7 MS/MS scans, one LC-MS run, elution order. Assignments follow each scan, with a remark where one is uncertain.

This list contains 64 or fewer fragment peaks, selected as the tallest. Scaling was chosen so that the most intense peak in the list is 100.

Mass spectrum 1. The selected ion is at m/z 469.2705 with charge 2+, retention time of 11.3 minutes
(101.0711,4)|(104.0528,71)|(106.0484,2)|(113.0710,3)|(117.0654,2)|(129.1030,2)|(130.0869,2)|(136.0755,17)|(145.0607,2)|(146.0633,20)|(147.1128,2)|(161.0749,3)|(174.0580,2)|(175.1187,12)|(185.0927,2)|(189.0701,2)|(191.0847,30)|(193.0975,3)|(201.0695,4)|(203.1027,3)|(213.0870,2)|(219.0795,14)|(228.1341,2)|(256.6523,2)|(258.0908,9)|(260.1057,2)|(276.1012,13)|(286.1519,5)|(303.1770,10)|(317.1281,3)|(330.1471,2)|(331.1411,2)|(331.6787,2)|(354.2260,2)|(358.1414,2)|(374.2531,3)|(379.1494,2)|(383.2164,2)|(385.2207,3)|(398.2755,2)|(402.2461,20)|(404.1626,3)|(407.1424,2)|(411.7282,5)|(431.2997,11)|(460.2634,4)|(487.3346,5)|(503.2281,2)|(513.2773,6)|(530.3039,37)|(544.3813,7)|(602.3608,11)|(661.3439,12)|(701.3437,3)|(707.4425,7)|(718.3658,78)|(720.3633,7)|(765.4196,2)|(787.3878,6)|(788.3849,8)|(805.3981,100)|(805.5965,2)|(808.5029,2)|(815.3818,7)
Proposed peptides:
- ETYLGKVK, 90%
Theoretical neutral mass: 936.5280 Da; Explained intensity: 10%; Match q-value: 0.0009
Peak annotations: 129.10 y1-H2O, 130.09 y1-NH3, 136.08 imm. Y, 147.11 y1, 203.10 a2, 213.09 b2-H2O, 354.23 y6^2, 431.30 y4, 460.26 prec-H2O^2, 544.38 y5, 707.44 y6, 808.50 y7
Probably co-isolated: MSGMQVQR (2+, m/z 468.72): 175.12 y1, 219.08 b2, 276.10 b3, 303.18 y2, 402.25 y3, 407.14 b4, 530.30 y4, 661.34 y5, 718.37 y6, 805.40 y7

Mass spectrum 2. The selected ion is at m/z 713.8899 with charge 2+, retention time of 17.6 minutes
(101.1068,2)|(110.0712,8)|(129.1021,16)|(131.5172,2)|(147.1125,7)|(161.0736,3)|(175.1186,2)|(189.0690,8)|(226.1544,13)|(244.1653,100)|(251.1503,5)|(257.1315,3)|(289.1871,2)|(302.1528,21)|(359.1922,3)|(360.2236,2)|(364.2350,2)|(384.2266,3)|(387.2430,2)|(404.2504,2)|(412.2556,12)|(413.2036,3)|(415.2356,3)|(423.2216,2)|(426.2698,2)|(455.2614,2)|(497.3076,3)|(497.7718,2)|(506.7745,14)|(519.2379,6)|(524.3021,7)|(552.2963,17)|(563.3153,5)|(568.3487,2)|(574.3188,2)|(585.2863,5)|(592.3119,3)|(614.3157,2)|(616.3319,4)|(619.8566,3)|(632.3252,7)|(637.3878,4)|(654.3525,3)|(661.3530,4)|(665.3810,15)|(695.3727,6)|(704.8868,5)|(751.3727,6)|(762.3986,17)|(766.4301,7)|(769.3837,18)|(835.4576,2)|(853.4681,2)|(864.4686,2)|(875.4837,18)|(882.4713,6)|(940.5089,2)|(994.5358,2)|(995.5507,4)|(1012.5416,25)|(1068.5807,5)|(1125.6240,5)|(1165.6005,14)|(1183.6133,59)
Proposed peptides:
- GMLIHLTSSKDPK, 99%
Theoretical neutral mass: 1425.7650 Da; Explained intensity: 80%; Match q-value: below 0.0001
Peak annotations: 101.11 imm. K, 110.07 imm. H, 129.10 y1-H2O, 147.11 y1, 161.07 a2, 189.07 b2, 226.15 y2-H2O, 244.17 y2, 251.15 internal-IH, 302.15 b3, 359.19 y3, 364.24 internal-LIH, 387.24 a4, 415.24 b4, 497.77 y9-H2O^2, 506.77 y9^2, 524.30 a5, 552.30 b5, 563.32 y10^2, 574.32 y5, 592.31 b11^2, 619.86 y11^2, 632.33 b12-NH3^2, 637.39 a6, 661.35 y6, 665.38 b6, 704.89 prec-H2O^2, 762.40 y7, 766.43 b7, 875.48 y8, 994.54 y9-H2O, 1012.54 y9, 1068.58 b10, 1125.62 y10, 1165.60 b11-H2O, 1183.61 b11

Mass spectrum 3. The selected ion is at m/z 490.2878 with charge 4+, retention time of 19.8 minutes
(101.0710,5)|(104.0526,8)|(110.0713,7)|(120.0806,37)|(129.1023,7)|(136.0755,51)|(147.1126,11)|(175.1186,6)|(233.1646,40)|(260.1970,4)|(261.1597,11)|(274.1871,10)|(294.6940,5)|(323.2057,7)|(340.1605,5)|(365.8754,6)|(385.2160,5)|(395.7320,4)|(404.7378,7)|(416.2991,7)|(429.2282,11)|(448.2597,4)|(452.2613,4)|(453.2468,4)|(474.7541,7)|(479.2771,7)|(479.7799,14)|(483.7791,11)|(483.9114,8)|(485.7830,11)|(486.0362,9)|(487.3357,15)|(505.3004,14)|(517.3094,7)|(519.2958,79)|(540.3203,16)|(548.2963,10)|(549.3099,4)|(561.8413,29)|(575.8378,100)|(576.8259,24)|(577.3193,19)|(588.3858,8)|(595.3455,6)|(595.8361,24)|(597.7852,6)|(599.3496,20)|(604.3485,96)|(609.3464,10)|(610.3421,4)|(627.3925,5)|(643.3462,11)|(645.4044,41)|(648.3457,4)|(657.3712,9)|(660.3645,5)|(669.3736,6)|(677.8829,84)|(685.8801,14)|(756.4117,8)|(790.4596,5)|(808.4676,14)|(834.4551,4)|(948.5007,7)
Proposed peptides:
- RIEARPTAAALYGTALRK, 99%
Theoretical neutral mass: 1957.1221 Da; Explained intensity: 42%; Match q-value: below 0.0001
Peak annotations: 129.10 y1-H2O, 136.08 imm. Y, 147.11 y1, 294.69 y5^2, 323.21 y6^2, 395.73 y7-H2O^2, 404.74 y7^2, 416.30 y3, 448.26 b8^2, 452.26 b4-H2O, 453.25 b4-NH3, 483.78 b9^2, 485.78 prec-H2O^4, 486.04 prec-NH3^4, 487.34 y4, 519.30 b10^2, 575.84 b11^2, 588.39 y5, 609.35 b5-NH3, 627.39 y6-H2O, 645.40 y6, 657.37 b12^2, 685.88 b13^2, 790.46 y7-H2O, 808.47 y7

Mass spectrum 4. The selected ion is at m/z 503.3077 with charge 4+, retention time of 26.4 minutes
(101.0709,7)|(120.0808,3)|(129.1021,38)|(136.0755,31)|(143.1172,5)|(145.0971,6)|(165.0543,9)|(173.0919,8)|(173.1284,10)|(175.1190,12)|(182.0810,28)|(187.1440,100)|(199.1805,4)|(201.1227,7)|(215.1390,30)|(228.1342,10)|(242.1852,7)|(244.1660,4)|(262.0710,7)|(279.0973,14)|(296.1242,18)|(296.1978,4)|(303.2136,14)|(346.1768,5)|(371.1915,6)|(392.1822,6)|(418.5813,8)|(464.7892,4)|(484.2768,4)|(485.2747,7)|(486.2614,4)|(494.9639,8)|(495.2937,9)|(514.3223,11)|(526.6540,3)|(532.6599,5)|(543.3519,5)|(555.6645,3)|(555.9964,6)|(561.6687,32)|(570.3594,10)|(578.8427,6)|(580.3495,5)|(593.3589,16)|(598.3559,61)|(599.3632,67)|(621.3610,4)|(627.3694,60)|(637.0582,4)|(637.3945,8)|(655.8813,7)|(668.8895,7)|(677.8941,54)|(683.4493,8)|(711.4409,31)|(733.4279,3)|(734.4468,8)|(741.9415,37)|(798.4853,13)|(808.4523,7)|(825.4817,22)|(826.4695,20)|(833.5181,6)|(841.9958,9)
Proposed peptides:
- TLLSLKTPEVIIRNEKR, 99%
Theoretical neutral mass: 2009.1997 Da; Explained intensity: 54%; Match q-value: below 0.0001
Peak annotations: 173.13 internal-LS-CO, 175.12 y1, 187.14 a2, 201.12 internal-LS, 215.14 b2, 242.19 internal-LK, 303.21 y2, 418.58 y10^3, 464.79 y7^2, 494.96 y12^3, 495.29 y12^3 13C, 514.32 y8^2, 532.66 y13^3, 561.67 y14^3, 578.84 y9^2, 599.36 y15^3, 627.37 y10^2, 637.06 y16^3, 637.39 y16^3 13C, 668.89 y11-H2O^2, 677.89 y11^2, 733.43 y12-NH3^2, 741.94 y12^2, 798.49 y13^2, 842.00 y14^2
Probably co-isolated: KVAEGILNY (2+, m/z 503.78): 182.08 y1, 296.12 y2, 485.27 b5, 598.36 b6, 711.44 b7, 825.48 b8

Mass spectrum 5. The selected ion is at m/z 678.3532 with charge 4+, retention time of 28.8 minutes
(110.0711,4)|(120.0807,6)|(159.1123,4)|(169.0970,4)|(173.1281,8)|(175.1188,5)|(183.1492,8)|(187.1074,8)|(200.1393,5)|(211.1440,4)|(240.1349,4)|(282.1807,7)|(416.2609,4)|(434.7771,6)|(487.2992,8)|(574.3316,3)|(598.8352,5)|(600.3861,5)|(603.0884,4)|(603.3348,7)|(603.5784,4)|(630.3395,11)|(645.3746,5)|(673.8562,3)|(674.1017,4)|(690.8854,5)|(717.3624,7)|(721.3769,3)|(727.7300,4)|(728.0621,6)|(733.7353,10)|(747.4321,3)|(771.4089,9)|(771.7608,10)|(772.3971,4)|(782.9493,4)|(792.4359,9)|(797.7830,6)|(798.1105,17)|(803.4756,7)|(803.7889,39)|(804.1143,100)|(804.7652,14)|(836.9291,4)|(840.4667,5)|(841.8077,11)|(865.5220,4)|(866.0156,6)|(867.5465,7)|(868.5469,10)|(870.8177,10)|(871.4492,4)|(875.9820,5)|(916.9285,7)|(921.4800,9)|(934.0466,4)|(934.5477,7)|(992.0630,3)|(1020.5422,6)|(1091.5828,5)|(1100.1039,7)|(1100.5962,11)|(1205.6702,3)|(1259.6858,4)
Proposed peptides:
- QVLEEMRPVSPGQPAAVEFAEAAKR, 90%
Theoretical neutral mass: 2709.3908 Da; Explained intensity: 18%; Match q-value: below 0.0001
Peak annotations: 120.08 imm. F, 175.12 y1, 200.14 a2, 574.33 y5, 630.34 y12^2, 645.37 y6, 673.86 prec-H2O^4, 674.10 prec-NH3^4, 717.36 b13-H2O^2, 771.41 y15^2, 792.44 y7, 836.93 b16-H2O^2, 921.48 y8, 1020.54 y9, 1091.58 y10, 1259.69 y12
Probably co-isolated: VSLPLSEDHSVLRPAHTPGLIAAAVR (4+, m/z 677.38): 187.11 b2, 416.26 y4, 487.30 y5, 600.39 y6, 867.55 y9

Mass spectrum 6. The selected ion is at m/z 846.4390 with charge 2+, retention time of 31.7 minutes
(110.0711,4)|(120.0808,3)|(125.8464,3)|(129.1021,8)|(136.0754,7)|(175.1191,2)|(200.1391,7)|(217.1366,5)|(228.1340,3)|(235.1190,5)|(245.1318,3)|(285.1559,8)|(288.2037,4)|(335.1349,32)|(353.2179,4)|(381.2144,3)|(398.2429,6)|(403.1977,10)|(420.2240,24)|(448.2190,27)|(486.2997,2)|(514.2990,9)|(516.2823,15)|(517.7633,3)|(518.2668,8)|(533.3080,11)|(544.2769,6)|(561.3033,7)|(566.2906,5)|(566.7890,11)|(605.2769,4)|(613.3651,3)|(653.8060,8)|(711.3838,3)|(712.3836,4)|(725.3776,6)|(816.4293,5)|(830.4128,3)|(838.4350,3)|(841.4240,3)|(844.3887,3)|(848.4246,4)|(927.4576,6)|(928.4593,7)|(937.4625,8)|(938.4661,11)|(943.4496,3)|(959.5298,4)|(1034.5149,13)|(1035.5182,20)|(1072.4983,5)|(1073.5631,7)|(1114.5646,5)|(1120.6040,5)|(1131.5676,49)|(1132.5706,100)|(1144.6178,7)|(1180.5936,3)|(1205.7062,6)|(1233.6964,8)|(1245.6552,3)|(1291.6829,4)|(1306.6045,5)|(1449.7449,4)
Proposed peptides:
- YGNLIPPPGSFKTDSV, 90%
Theoretical neutral mass: 1690.8566 Da; Explained intensity: 36%; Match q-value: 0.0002
Peak annotations: 120.08 imm. F, 136.08 imm. Y, 285.16 internal-GNL, 335.13 b3, 398.24 internal-GNLI, 420.22 a4, 448.22 b4, 517.76 y10^2, 533.31 a5, 544.28 b5-NH3, 561.30 b5, 566.29 y11^2, 937.46 y9, 1034.51 y10, 1131.57 y11

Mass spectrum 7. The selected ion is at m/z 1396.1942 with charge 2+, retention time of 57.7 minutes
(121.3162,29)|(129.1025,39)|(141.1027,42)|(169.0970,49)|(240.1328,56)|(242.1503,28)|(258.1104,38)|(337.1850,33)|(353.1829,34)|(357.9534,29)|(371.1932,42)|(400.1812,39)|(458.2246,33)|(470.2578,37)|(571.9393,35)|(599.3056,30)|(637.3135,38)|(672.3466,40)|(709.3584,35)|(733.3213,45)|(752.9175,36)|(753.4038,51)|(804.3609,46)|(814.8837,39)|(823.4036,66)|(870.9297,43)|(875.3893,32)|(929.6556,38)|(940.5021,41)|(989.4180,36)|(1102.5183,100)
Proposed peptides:
- AVNDFADAANIDVVETITTVEQIVED, 60%
Peak annotations: 258.11 internal-ADA, 353.18 internal-EQI-H2O, 371.19 internal-EQI, 400.18 b4, 458.22 internal-TVEQ, 470.26 internal-VEQI, 733.32 b7, 804.36 b8, 875.39 b9, 989.42 b10, 1102.52 b11

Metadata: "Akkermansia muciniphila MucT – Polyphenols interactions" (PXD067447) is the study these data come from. The sample was obtained from Akkermansia muciniphila ATCC BAA-835. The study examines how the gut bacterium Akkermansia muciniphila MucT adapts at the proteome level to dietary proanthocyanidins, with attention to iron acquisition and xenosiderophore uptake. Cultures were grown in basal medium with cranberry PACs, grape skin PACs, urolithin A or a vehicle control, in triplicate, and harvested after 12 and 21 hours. Recorded for this sample: strain: MucT (ATCC BAA-835); material: cells; medium: basal medium; treatment: vehicle control; time: 21 h. Peptides were produced with trypsin as the protease. MS/MS on Orbitrap Exploris 480, fragmentation by HCD.